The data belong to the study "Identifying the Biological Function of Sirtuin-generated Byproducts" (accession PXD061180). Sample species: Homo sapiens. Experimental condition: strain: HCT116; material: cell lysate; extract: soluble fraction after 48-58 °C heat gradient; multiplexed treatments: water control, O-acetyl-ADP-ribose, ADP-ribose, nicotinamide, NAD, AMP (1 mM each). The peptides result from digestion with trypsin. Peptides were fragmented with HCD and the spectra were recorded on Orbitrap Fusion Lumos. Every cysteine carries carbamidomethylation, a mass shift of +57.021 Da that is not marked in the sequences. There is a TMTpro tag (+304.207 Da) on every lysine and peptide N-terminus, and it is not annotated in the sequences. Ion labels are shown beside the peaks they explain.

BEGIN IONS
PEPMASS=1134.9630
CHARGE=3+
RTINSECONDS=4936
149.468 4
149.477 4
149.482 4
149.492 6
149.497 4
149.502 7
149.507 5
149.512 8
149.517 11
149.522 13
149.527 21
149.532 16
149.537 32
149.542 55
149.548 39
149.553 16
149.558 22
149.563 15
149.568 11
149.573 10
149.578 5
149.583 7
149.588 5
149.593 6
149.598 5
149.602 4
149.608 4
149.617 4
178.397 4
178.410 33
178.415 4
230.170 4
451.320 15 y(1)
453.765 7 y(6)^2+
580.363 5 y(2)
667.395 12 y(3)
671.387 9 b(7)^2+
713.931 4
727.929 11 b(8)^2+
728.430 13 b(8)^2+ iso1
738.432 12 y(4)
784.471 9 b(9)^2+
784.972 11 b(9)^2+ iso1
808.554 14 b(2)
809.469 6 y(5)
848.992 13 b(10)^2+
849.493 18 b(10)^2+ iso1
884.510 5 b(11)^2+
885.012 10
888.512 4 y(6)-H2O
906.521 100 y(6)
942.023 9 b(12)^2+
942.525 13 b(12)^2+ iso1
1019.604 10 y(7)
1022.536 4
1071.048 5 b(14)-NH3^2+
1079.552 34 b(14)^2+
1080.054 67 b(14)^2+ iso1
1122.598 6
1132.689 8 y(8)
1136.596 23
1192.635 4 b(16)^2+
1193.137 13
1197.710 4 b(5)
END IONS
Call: AKPYEGSILEADCDILIPAASEK (99%)
Theoretical neutral mass: 3401.8574 Da | Error: +2.9 ppm | Observed mass: 3401.867 Da